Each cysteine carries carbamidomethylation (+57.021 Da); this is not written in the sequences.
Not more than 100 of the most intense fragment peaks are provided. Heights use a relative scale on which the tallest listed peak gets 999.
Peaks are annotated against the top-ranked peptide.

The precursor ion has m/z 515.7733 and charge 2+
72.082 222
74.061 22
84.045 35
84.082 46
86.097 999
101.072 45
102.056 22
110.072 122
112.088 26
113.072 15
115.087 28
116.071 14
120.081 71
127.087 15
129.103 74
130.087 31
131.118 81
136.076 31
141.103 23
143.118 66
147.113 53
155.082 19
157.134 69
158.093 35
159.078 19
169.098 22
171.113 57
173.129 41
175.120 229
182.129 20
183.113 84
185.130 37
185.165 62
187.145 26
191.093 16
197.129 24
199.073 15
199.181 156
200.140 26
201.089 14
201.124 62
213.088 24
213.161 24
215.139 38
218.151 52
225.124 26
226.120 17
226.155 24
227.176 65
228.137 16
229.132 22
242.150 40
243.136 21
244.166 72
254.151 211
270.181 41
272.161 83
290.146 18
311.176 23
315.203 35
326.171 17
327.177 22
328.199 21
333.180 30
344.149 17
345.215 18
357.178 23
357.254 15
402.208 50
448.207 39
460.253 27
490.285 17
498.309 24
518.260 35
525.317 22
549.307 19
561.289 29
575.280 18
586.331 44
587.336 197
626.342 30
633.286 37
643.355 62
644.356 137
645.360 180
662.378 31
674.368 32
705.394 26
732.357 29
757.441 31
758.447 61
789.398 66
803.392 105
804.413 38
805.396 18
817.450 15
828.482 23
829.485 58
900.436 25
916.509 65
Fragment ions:
- 147.113: y1
- 218.151: y2
- 333.180: y3
- 448.207: y4
- 561.289: y5
- 674.368: y6
- 789.398: y7
- 242.150: b2
- 357.178: b3
- 129.103: y1-H2O
- 130.087: y1-NH3
- 200.140: y2-H2O
- 201.124: y2-NH3
- 900.436: y8-NH3
- 225.124: b2-NH3
- 84.045: imm(Q-NH3)
- 84.082: imm(K-NH3)
- 86.097: imm(L/I)
- 101.072: imm(Q)
Candidate: LQDLIDDAK
Chance of being right: 99%
Alternatives: -
Chemical formula: C44H75N11O17
Calculated mass: 1029.5342 Da
Protein match: Putative T7SS secretion signal domain-containing protein (SRIMR7_32845, A0ABY3Z9G0)
Location: 169-177
Organism: Streptomyces rimosus
Observed mass: 1029.532 Da
Stretches of unproven order: L1-Q2

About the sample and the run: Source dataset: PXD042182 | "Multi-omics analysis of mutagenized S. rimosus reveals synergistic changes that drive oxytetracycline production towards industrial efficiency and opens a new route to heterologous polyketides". The sample was sourced from Streptomyces rimosus subsp. rimosus. Sample conditions: material: cells. Peptides were generated by digestion with trypsin. The measurements were made on Q Exactive HF. These are deconvoluted peaks, so an ion of higher charge, the precursor included, can appear at its 1+ m/z.